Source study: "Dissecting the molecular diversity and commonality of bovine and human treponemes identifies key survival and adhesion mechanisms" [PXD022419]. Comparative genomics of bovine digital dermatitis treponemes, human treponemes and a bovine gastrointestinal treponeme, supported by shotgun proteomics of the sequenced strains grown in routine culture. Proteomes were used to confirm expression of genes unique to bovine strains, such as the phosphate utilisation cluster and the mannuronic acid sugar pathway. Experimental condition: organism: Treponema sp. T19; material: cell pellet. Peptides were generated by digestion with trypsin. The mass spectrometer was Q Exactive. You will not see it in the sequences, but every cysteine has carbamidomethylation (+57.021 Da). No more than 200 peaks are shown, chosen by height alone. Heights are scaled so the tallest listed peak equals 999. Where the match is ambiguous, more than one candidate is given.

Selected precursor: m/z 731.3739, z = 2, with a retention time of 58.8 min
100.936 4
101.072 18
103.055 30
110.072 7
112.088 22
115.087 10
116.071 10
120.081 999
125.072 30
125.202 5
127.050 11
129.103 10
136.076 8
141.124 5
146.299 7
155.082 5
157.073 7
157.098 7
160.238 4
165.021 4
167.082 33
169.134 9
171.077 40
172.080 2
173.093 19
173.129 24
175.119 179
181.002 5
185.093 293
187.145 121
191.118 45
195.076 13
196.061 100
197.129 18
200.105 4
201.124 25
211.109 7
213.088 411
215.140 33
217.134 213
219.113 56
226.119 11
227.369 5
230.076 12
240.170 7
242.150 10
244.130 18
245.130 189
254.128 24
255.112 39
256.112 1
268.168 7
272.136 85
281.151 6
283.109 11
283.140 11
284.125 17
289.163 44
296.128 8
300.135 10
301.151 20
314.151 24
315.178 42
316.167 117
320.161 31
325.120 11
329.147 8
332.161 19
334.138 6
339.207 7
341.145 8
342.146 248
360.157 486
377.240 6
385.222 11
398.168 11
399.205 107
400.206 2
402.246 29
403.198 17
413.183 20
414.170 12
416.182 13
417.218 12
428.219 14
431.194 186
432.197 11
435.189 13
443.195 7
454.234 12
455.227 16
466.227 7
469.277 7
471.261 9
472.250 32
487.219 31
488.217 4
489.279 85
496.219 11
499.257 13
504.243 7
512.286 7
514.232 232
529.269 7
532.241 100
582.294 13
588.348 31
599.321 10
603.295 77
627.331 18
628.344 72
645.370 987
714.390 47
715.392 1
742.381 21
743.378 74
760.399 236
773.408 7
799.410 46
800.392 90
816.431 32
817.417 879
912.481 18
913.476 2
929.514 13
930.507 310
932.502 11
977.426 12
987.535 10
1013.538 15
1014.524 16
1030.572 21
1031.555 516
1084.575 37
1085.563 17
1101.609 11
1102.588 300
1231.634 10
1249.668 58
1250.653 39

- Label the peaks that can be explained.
  175.119 -> y1+; 289.163 -> y2+; 402.246 -> y3+; 489.279 -> y4+; 588.348 -> y5+; 645.370 -> y6+; 760.399 -> y7+; 817.417 -> y8+; 930.507 -> y9+; 1031.555 -> y10+; 1102.588 -> y11+; 1249.668 -> y12+; 213.088 -> b2+; 360.157 -> b3+; 431.194 -> b4+; 532.241 -> b5+; 272.136 -> y2-NH3+; 385.222 -> y3-NH3+; 472.250 -> y4-NH3+; 628.344 -> y6-NH3+; 742.381 -> y7-H2O+; 743.378 -> y7-NH3+; 799.410 -> y8-H2O+; 800.392 -> y8-NH3+; 1013.538 -> y10-H2O+; 1014.524 -> y10-NH3+; 1084.575 -> y11-H2O+; 1085.563 -> y11-NH3+; 195.076 -> b2-H2O+; 342.146 -> b3-H2O+; 413.183 -> b4-H2O+; 514.232 -> b5-H2O+; 185.093 -> a2+; 332.161 -> a3+; 403.198 -> a4+; 504.243 -> a5+; 129.103 -> int GV-CO; 155.082 -> int AT-H2O; 157.098 -> int GV; 173.093 -> int AT; 173.129 -> int SL-CO; 187.145 -> int TI-CO; 191.118 -> int FA-CO; 197.129 -> int TI-H2O; 201.124 -> int SL; 215.140 -> int TI; 217.134 -> int PF-CO; 219.113 -> int FA; 226.119 -> int GVS-H2O; 230.076 -> int GN(deam)G; 244.130 -> int GVS; 245.130 -> int PF; 316.167 -> int PFA; 320.161 -> int FAT; 329.147 -> int GN(deam)GV; 112.088 -> R-NH3 immonium; 120.081 -> F immonium; 432.197 -> b4+ M+1

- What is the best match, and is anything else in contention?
  DPFATIGN(deam)GVSLNR (prob. 0.99)

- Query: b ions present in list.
  b2, b3, b4 and b5.

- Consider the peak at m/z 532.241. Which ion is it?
  The peak at m/z 532.241 is the ion b5+, which here means the first 5 residues (DPFAT), charge 1+.

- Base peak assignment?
  Identity of m/z 120.081: F immonium - the immonium ion of phenylalanine.